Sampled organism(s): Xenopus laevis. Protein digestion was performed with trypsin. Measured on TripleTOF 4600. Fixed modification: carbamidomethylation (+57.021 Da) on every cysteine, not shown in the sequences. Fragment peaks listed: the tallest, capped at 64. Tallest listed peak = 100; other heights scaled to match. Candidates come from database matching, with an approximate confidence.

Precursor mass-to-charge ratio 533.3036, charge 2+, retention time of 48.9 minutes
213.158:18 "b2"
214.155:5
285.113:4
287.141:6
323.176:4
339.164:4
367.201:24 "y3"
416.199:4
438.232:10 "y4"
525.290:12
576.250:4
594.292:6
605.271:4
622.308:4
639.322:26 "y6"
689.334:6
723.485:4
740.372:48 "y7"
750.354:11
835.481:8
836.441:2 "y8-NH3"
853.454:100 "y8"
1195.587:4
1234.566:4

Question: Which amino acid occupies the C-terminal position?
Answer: It is lysine (K).

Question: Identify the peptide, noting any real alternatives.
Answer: VIITNSAYGK
Assignment confidence: firm

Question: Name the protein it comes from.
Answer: Putative GTP-binding protein 6 (gtpbp6, Q6DCC6), residues 511 to 520; it is shared, with other genes numbering 1.